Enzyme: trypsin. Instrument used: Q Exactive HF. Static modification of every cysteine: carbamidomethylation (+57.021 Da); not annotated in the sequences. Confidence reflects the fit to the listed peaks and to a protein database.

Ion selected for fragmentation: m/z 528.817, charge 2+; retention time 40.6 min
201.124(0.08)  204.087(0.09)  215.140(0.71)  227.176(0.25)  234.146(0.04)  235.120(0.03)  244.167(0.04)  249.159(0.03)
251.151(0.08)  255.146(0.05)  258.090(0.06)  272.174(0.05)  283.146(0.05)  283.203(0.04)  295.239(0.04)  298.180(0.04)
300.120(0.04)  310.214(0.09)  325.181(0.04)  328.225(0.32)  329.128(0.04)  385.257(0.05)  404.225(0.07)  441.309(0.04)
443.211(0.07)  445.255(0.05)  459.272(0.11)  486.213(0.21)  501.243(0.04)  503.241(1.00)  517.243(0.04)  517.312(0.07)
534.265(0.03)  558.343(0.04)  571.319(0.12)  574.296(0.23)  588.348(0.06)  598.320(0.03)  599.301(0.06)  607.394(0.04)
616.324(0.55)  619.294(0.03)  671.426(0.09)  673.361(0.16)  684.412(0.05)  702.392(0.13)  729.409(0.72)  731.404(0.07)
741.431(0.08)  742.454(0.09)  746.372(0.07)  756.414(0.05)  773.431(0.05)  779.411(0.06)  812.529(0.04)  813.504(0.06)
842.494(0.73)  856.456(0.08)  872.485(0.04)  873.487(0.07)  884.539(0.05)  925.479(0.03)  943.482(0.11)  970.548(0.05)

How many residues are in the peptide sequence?
9 amino acid residues.

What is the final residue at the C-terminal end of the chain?
Arginine [R].

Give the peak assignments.
503.24 y4 | 616.32 y5 +L | 729.41 y6 +L | 842.49 y7 +L | 215.14 b2 +TL | 328.23 b3 +L | 441.31 b4 +L | 486.21 y4-NH3 | 599.30 y5-NH3 | 310.21 b3-H2O | 227.18 int LL | 258.09 int PC | 329.13 int PCA

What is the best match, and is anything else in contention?
TLLLLPCAR 99%

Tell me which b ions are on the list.
b2, b3 and b4.

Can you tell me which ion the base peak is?
Assignment for m/z 503.241: y4, i.e. the last 4 residues (PCAR), charge 1+.

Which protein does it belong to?
Uncharacterized protein LOC113509342 (LOC113509342, A0ABM3MHY7), residues 3355 to 3363.

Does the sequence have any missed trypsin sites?
None.